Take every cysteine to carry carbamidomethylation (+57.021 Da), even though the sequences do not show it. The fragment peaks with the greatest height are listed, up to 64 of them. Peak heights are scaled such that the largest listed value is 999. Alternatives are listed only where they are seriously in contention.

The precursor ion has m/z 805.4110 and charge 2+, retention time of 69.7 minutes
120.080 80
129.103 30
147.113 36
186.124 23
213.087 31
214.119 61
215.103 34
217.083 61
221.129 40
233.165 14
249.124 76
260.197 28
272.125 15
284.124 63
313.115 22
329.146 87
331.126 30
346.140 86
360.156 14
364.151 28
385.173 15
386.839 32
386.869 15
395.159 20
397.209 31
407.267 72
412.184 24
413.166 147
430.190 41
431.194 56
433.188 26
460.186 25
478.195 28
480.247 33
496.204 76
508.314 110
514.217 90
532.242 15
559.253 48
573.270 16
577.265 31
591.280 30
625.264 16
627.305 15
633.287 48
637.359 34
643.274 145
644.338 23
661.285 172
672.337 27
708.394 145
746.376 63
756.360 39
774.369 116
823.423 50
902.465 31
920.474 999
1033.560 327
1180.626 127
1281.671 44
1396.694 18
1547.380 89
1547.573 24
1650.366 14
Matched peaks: immonium F = 120.080, y1-H2O+ = 129.103, y1+ = 147.113, a3+ = 186.124, PD internal = 213.087, b3+ = 214.119, VD internal = 215.103, DT internal = 217.083, TF-CO internal = 221.129, TF internal = 249.124, y2+ = 260.197, GVD internal = 272.125, PDA internal = 284.124, b4+ = 329.146, DTF-H2O internal = 346.140, DTF internal = 364.151, LPDA internal = 397.209, y3+ = 407.267, b5-H2O+ = 412.184, PDAE internal = 413.166, b5+ = 430.190, y4+ = 508.314, PDAET internal = 514.217, b6-H2O+ = 559.253, b6+ = 577.265, y5+ = 637.359, PDAETF internal = 661.285, b7-H2O+ = 672.337, y6+ = 708.394, y7+ = 823.423, y8-H2O+ = 902.465, y8+ = 920.474, y9+ = 1033.560, y10+ = 1180.626, y11+ = 1281.671, y12+ = 1396.694
Best candidate: GGVDTFLPDAETFIK (almost certain)
Mods: none | Theoretical neutral mass: 1608.8035 Da | Share of listed intensity explained: 76% | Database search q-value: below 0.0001 | Precursor neutral mass: 1608.807 Da

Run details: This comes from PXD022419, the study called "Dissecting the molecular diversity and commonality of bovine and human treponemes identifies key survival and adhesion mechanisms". Experimental condition: organism: Treponema phagedenis; material: cell pellet. The proteins underwent trypsin digestion. The mass spectrometer was Q Exactive.